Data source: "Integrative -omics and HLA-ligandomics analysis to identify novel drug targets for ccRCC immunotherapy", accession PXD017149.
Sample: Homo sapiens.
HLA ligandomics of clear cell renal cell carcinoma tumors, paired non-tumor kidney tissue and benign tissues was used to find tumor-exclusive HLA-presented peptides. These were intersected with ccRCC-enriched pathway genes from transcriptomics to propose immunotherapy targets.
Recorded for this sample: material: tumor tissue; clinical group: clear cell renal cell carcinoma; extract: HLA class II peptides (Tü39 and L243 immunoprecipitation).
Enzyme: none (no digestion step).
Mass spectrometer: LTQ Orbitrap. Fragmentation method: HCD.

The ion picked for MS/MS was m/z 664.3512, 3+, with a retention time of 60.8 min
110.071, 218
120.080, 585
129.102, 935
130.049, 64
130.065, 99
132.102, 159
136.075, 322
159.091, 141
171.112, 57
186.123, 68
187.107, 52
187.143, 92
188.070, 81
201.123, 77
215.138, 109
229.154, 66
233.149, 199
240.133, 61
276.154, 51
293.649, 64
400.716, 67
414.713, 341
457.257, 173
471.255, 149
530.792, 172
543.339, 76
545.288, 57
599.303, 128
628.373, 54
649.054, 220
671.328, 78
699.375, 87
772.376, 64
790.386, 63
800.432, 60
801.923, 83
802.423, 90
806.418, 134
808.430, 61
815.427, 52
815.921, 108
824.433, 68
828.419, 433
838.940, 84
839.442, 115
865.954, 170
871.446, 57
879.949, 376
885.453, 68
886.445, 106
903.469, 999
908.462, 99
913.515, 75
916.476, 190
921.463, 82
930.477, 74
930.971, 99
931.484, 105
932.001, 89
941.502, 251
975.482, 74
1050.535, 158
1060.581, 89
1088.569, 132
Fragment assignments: F immonium = 120.080, b1 = 130.049, y1 = 132.102, int(GK) = 186.123, y2-H2O = 215.138, y2 = 233.149, b5++ = 293.649, b7++ = 414.713, b8++ = 471.255, int(PSRMAQ) = 671.328, b6 = 699.375, y7 = 806.418, b14++ = 815.921, b7 = 828.419, y14++ = 838.940, y14++ M+1 = 839.442, b15++ = 879.949, y8-H2O = 885.453, y8-NH3 = 886.445, y8 = 903.469, b16-H2O++ = 921.463, b16++ = 930.477, b16++ M+1 = 930.971, b8 = 941.502, y9 = 1050.535, a9 = 1060.581, b9 = 1088.569
Possible identities: {"[Acetyl]-SGKDRIEIFPSRMAQTI": "99%"}
Modifications: acetylation on the N-terminus; Calculated monoisotopic mass: 1990.0306 Da; Cleavages seen: 11 of 16; Protein match: V-type proton ATPase subunit D (ATP6V1D, Q9Y5K8); Taxon: Homo sapiens; Neutral mass: 1990.032 Da